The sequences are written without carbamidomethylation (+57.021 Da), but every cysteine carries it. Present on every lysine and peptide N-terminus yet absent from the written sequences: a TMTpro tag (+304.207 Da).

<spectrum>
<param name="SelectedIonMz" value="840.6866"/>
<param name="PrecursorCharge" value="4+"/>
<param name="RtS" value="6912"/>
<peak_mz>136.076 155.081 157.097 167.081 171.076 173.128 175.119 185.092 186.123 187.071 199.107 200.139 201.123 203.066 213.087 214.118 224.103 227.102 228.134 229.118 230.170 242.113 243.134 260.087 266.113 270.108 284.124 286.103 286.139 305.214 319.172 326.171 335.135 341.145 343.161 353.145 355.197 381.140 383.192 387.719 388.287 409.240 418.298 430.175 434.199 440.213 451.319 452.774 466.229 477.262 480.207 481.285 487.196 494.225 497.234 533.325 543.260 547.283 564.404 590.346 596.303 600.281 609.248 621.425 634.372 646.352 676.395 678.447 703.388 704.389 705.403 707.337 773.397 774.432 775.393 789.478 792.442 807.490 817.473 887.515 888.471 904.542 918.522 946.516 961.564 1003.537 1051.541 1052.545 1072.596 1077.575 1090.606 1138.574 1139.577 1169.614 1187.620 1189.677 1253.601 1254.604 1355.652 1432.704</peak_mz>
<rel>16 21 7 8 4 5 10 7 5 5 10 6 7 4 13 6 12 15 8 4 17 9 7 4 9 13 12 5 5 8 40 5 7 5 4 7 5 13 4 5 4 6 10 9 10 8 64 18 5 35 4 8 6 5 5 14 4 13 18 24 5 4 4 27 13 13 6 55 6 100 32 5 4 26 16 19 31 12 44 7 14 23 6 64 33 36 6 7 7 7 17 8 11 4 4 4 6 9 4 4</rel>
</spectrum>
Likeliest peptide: GDINIEGPSMNIEGPDLNVEGPEGGLK [99%]
Formula: C132[13C]14H237N33[15N]4O50S
Mass error: -1.2 ppm
Explained intensity: 66%
Backbone bonds with an ion: 17 of 26
From protein: Neuroblast differentiation-associated protein AHNAK (AHNAK, Q09666)
Residues whose order the peaks leave open: G1-D2, P8-S9, M10-N11, I12-N18
What each peak is: y1+ 451.319 | y2+ 564.404 | y3+ 621.425 | y4+ 678.447 | y5+ 807.490 | y6+ 904.542 | y6++ 452.774 | y7+ 961.564 | y7++ 481.285 | y8+ 1090.606 | y9+ 1189.677 | b2+ 477.262 | b3+ 590.346 | b4+ 704.389 | b5+ 817.473 | b6+ 946.516 | b7+ 1003.537 | b9+ 1187.620 | b11+ 1432.704 | y5-H2O+ 789.478 | y6-NH3+ 887.515 | y8-H2O+ 1072.596 | b9-H2O+ 1169.614 | a4+ 676.395 | a6+ 918.522 | internal GP 155.081 | internal PS-CO 157.097 | internal PS-H2O 167.081 | internal PS 185.092 | internal NV-CO 186.123 | internal EG 187.071 | internal PE-CO 199.107 | internal IN-CO 200.139 | internal DI-CO 201.123 | internal PD 213.087 | internal NV 214.118 | internal GPS-H2O 224.103 | internal PE 227.102 | internal IN 228.134 | internal DI 229.118 | internal GPS 242.113 | internal IE 243.134 | internal EGP-H2O 266.113 | internal GPD 270.108 | internal EGP 284.124 | internal VEG 286.139 | internal PDL 326.171 | internal GPEG 341.145 | internal DIN 343.161 | internal GPDL 383.192 | internal PSMN 430.175 | internal PDLN 440.213 | internal PSMNI 543.260 | tag ion 305.214
Probable second peptide in the scan: IDTASLGDSTDSYIEVLDGSR [z=3] - y1+ 175.119 | y3+ 319.172 | y4+ 434.199 | b2+ 533.325 | y5+ 547.283 | b3+ 634.372 | y6+ 646.352 | y7+ 775.393 | b5+ 792.442 | y9+ 1051.541 | b8+ 1077.575 | y10+ 1138.574 | y11+ 1253.601

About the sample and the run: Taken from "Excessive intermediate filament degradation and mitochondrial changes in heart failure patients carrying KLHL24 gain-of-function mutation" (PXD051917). Species: Homo sapiens. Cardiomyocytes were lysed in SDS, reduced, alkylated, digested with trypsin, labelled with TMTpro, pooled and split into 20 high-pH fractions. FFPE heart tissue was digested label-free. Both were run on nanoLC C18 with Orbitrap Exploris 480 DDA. The digest was prepared with trypsin. MS2 spectra: HCD, acquired on Orbitrap Exploris 480.